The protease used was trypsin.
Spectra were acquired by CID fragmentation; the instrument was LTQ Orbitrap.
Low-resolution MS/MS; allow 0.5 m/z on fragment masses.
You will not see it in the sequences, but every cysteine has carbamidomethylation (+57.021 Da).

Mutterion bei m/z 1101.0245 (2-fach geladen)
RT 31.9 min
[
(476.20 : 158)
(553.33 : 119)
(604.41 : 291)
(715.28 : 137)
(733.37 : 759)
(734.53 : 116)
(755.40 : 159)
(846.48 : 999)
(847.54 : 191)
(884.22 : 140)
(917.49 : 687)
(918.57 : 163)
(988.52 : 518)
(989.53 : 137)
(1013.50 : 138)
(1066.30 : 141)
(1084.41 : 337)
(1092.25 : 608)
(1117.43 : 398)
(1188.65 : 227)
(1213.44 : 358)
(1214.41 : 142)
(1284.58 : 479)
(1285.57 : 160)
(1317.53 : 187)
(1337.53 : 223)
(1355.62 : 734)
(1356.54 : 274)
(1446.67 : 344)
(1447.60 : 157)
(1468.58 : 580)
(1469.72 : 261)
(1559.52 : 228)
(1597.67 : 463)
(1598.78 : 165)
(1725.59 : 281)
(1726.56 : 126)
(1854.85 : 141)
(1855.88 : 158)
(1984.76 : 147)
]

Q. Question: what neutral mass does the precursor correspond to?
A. The calculation (m/z − 1.00728) × 2 returns 2200.034 Da.

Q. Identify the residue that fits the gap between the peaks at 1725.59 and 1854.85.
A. The gap is 129.26, which matches glutamate (E), residue mass 129.04.

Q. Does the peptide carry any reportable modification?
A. No, none.

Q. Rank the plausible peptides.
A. EELQAALEEAEAALEQEEAK
Probability correct: 0.99

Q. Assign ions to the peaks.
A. 476.20 = y4, 553.33 = b5-H2O, 604.41 = y5, 733.37 = y6, 734.53 = y6 13C, 755.40 = b7, 846.48 = y7, 847.54 = y7 13C, 884.22 = b8, 917.49 = y8, 918.57 = y8 13C, 988.52 = y9, 989.53 = y9 13C, 1013.50 = b9, 1066.30 = b10-H2O, 1084.41 = b10, 1092.25 = precursor-H2O^2+, 1117.43 = y10, 1188.65 = y11, 1213.44 = b11, 1214.41 = b11 13C, 1284.58 = b12, 1285.57 = b12 13C, 1317.53 = y12, 1337.53 = b13-H2O, 1355.62 = b13, 1356.54 = b13 13C, 1446.67 = y13, 1447.60 = y13 13C, 1468.58 = b14, 1469.72 = b14 13C, 1559.52 = y14, 1597.67 = b15, 1598.78 = b15 13C, 1725.59 = b16, 1726.56 = b16 13C, 1854.85 = b17, 1855.88 = b17 13C